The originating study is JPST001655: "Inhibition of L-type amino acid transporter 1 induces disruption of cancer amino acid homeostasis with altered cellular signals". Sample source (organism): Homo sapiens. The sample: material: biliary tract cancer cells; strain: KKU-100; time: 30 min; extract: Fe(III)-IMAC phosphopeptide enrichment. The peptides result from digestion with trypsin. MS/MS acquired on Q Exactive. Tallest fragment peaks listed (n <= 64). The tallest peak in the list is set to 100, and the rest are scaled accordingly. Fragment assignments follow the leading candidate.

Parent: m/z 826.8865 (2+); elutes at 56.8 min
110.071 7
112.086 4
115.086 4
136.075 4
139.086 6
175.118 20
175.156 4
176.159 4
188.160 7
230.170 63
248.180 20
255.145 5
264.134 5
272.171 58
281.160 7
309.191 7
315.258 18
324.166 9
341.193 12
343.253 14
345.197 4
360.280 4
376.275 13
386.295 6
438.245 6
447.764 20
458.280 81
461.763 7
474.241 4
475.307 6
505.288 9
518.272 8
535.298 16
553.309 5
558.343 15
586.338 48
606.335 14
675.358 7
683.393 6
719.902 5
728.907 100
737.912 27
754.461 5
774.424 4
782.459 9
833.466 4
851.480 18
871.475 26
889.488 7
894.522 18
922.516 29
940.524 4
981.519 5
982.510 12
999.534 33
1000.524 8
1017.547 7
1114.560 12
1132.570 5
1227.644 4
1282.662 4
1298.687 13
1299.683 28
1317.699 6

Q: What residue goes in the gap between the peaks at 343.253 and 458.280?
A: Peak-to-peak difference 115.027; matches aspartate (D), residue mass 115.027.

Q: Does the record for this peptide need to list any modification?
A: Yes, this peptide carries a TMT 6/10/11-plex tag on the N-terminus, phosphorylation on S6 and phosphorylation on S10.

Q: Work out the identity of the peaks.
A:
y1 +R 175.12
y2 +P 272.17
b1 +[+229.1629]-L 343.25
b2 +D 458.28
b3 +Q 586.34
b4 +P 683.39
b5 +V 782.46
y2-NH3 255.15
y3-H3PO4 341.19
y4-H3PO4 438.25
y5-H3PO4 535.30
y6-H3PO4 606.34
b6-H3PO4 851.48
b7-H3PO4 922.52
a1 315.26
a3 558.34
a5 754.46
Imm-R-NH3 112.09
cleaved tag 230.17

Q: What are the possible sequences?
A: [+229.1629]-LDQPVS[+79.9663]APPS[+79.9663]PR
Confidence: 0.99

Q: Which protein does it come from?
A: Coiled-coil domain-containing protein 6 (CCDC6, Q16204), residues 235 to 246.